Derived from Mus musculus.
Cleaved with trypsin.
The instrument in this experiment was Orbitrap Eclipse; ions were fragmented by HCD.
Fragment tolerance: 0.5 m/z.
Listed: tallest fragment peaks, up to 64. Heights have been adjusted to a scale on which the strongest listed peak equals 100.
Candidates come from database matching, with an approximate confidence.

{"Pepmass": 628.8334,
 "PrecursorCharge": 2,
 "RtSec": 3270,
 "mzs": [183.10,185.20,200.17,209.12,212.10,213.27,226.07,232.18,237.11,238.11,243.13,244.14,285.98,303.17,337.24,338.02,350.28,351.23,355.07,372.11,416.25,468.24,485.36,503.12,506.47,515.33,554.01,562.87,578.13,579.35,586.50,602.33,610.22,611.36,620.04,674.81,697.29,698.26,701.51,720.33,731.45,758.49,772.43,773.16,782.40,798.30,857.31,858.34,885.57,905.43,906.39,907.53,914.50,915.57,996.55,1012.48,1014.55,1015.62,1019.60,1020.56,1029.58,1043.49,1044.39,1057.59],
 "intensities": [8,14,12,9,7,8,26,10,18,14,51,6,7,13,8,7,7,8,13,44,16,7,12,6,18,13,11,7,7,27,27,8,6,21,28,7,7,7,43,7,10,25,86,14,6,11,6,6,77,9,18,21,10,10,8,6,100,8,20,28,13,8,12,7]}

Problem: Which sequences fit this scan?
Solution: NQELADAVLAGR
Estimated probability: 0.99

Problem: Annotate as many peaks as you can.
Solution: 226.07 b2-NH3 | 232.18 y2 | 243.13 b2 | 303.17 y3 | 351.23 y7^2 | 355.07 b3-NH3 | 372.11 b3 | 416.25 y4 | 468.24 b4-NH3 | 485.36 b4 | 515.33 y5 | 562.87 y11-H2O^2 | 586.50 y6 | 620.04 precursor-H2O^2 | 701.51 y7 | 772.43 y8 | 885.57 y9 | 996.55 y10-H2O | 1014.55 y10 | 1015.62 y10+i